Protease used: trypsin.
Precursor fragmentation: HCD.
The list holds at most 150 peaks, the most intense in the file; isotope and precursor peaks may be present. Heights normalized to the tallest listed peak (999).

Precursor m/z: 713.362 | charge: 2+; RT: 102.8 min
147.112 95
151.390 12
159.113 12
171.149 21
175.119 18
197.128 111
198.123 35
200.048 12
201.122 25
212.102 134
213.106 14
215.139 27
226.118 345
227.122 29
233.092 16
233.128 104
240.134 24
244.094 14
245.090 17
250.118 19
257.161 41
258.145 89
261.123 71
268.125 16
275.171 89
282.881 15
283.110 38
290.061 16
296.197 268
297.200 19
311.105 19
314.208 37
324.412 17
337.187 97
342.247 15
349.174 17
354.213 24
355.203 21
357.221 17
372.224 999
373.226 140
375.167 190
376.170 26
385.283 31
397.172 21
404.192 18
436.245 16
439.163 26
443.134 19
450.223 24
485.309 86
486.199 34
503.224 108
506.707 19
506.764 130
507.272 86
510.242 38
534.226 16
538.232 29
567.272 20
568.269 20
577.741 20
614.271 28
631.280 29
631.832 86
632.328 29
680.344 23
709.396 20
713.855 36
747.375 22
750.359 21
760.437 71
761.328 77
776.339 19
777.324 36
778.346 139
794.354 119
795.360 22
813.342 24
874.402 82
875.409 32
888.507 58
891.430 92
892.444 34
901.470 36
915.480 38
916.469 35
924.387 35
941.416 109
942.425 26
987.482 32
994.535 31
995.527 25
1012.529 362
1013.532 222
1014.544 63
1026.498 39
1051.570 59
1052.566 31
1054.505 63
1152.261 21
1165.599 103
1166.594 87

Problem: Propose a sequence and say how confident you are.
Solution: YPNYQQFIPQK
Certainty: 99%
Could also be: none

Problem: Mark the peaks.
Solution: 147.11 y1 +K, 275.17 y2 +Q, 372.22 y3 +P, 485.31 y4 +I, 760.44 y6 +QF, 888.51 y7 +Q, 1051.57 y8 +Y, 1165.60 y9 +N, 631.83 y10++ +P, 261.12 b2 +YP, 375.17 b3 +N, 538.23 b4 +Y, 794.35 b6 +QQ, 941.42 b7 +F, 1054.51 b8 +I, 257.16 y2-H2O, 258.15 y2-NH3, 354.21 y3-H2O, 355.20 y3-NH3, 776.34 b6-H2O, 777.32 b6-NH3, 924.39 b7-NH3, 233.13 a2, 1026.50 a8, 198.12 int PQ-CO, 212.10 int PN, 226.12 int PQ, 404.19 int QQF, 503.22 int PNYQ, 631.28 int PNYQQ, 213.11 int PN isotope, 227.12 int PQ isotope, 373.23 y3 isotope, 376.17 b3 isotope, 632.33 y10++ isotope, 795.36 b6 isotope, 942.43 b7 isotope, 1052.57 y8 isotope, 1166.59 y9 isotope

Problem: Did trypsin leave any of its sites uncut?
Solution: No site was missed.